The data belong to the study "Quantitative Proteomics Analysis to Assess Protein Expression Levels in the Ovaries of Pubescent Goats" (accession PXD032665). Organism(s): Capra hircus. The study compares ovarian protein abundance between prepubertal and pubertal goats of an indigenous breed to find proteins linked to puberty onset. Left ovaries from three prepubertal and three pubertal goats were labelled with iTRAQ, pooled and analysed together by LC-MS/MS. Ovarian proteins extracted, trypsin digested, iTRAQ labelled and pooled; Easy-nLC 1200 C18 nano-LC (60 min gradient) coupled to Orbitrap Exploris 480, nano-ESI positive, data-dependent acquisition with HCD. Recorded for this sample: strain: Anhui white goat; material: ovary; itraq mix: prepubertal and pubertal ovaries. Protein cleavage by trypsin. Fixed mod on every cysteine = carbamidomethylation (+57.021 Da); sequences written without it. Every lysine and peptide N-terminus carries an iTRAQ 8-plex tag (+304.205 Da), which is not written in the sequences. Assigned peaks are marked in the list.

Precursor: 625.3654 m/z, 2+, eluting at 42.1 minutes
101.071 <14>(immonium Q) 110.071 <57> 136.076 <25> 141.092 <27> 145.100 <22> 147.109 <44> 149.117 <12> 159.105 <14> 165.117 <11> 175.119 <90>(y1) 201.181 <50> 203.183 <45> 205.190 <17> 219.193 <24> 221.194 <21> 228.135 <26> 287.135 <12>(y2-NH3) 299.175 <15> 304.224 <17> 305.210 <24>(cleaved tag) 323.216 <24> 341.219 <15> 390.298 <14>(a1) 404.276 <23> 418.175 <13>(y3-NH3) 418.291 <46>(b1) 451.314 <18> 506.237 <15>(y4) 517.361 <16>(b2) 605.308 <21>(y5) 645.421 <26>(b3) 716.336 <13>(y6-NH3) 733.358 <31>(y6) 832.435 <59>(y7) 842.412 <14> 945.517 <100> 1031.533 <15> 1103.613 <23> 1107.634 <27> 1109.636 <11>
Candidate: LVQVAMER, 99%
Molecular formula: C47[13C]7H96N15[15N]O15S
Intensity explained: 36%
Backbone bonds with an ion: 5 of 7
Observed mass: 1248.716 Da
Order not shown by the fragments: A5-E7